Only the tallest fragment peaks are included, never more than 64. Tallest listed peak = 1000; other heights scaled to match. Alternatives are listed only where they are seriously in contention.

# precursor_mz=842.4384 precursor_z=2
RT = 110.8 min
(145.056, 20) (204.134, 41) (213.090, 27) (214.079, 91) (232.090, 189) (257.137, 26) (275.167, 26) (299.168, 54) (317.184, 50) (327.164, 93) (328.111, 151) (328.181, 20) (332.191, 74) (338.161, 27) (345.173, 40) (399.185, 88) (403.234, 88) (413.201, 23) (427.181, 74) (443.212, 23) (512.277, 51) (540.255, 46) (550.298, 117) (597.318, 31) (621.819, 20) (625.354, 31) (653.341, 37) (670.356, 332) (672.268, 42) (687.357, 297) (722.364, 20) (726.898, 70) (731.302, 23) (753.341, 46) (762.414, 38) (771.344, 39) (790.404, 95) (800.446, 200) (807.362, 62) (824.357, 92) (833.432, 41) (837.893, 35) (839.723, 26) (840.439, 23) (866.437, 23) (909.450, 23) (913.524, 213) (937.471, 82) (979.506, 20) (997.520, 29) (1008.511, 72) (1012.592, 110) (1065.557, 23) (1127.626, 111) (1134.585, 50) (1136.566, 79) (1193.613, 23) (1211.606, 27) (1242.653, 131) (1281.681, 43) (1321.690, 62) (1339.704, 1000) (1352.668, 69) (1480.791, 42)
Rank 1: SGSLPDDVLLHFAGAGK - 99%
Modifications: none
Chemical formula: C75H118N20O24
Theoretical neutral mass: 1682.8628 Da
Precursor error: -0.3 ppm
Bond coverage: 13 of 16
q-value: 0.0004
Precursor neutral mass: 1682.862 Da
What each peak is: 1339.704 y13, 670.356 y13 2+, 687.357 y7, 913.524 y9, 800.446 y8, 232.090 b3, 328.111 int. PDD, 1242.653 y12, 550.298 y6, 1127.626 y11, 1012.592 y10, 790.404 y16-NH3 2+, 327.164 b4-H2O, 214.079 b3-H2O, 403.234 y5, 332.191 y4, 427.181 int. PDDV, 726.898 y14 2+, 1352.668 b13, 1321.690 y13-H2O, 1134.585 b11, 317.184 a4, 753.341 b8-H2O, 204.134 y2, 833.432 prec-H2O 2+, 345.173 b4, 771.344 b8, 997.520 b10, 275.167 y3, 413.201 int. SLPD, 443.212 int. DDVL, 866.437 b9-H2O, 621.819 y12 2+, 979.506 b10-H2O

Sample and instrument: Enzymatic digestion was performed using trypsin. Note that the instrument was TripleTOF 5600.